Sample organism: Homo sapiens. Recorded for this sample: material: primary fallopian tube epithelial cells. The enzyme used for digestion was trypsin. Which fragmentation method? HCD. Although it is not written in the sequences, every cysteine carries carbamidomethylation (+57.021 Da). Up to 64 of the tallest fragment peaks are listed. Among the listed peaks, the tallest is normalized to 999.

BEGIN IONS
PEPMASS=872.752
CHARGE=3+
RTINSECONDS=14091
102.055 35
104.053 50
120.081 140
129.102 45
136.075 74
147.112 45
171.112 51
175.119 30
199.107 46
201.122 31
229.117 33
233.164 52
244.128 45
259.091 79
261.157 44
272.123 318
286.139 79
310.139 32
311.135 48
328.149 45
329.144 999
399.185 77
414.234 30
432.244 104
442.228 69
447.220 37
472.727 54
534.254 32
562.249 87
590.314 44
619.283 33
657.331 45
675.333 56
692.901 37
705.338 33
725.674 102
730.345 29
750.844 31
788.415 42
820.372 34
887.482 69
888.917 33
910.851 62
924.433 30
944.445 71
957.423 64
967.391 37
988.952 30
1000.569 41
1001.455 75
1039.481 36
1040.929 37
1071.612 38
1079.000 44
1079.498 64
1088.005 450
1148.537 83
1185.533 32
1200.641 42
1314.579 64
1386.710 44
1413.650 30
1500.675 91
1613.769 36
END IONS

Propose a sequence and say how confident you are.
(+43.01)-DLGLPTEAYISVEEVHDDGTPTSK
Assignment confidence: 0.99

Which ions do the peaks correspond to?
m/z 147.11: y1+
m/z 432.24: y4+
m/z 590.31: y6+
m/z 705.34: y7+
m/z 820.37: y8+
m/z 957.42: y9+
m/z 1185.53: y11+
m/z 1314.58: y12+
m/z 1413.65: y13+
m/z 1500.68: y14+
m/z 750.84: y14++
m/z 1613.77: y15+
m/z 888.92: y16++
m/z 924.43: y17++
m/z 988.95: y18++
m/z 1039.48: y19++
m/z 1088.01: y20++
m/z 272.12: b2+
m/z 329.14: b3+
m/z 442.23: b4+
m/z 129.10: y1-H2O+
m/z 414.23: y4-H2O+
m/z 1079.00: y20-H2O++
m/z 1079.50: y20-NH3++
m/z 311.14: b3-H2O+
m/z 244.13: a2+
m/z 171.11: int. LG
m/z 199.11: int. PT
m/z 201.12: int. IS
m/z 229.12: int. VE
m/z 259.09: int. EE
m/z 286.14: int. PTS
m/z 310.14: int. PTE-H2O
m/z 328.15: int. PTE
m/z 399.19: int. PTEA
m/z 562.25: int. PTEAY
m/z 675.33: int. PTEAYI
m/z 102.06: immonium E
m/z 136.08: immonium Y

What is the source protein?
26S proteasome non-ATPase regulatory subunit 7 (PSMD7, P51665), residues 130 to 153.

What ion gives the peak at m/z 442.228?
m/z: 442.228 | Ion: b4+ | Description: the first 4 residues (DLGL), charge 1+

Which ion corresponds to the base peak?
m/z 329.144 is b3+: the first 3 residues (DLG), charge 1+.